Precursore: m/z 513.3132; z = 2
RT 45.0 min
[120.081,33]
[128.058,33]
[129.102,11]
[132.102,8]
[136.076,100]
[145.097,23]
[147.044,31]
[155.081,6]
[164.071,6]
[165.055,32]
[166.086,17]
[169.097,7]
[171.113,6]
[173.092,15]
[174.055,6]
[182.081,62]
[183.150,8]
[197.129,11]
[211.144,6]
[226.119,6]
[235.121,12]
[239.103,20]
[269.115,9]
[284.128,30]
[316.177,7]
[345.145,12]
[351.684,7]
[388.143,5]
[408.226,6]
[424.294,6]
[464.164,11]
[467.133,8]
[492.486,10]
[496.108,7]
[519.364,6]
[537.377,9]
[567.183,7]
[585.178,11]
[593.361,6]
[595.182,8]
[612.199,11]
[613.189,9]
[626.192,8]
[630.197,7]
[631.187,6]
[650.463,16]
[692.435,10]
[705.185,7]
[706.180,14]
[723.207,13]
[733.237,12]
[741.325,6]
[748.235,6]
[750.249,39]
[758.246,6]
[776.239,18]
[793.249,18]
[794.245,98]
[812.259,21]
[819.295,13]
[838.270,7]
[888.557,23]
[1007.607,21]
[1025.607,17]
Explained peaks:
y1 +Y 182.081
y2 +G 239.103
y5 +KLL 593.361
y6 +V 692.435
y8 +PV 888.557
b2 +HP 235.121
y1-18 164.071
b3-18 316.177
internal PVVK 424.294
internal PVVKL 537.377
internal PVVKLL 650.463
Y immonium 136.076
Possible identities: {"HPVVKLLGY": "99%"}
Mods: none; Chemical formula: C50H80N12O11; Monoisotopic mass: 1024.6070 Da; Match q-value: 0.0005; Stretches of unproven order: K5-L7

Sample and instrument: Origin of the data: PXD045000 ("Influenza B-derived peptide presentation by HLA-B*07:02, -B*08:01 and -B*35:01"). organism=Homo sapiens. Recorded for this sample: strain: C1R.B*35:01; material: B-lymphoblastoid cells; genotype: transfected with HLA-B*35:01; treatment: uninfected; extract: HLA class I peptides immunopurified with W6/32 antibody; fraction: pool 2. There was no protease digestion in this experiment. Acquisition was done on Q Exactive.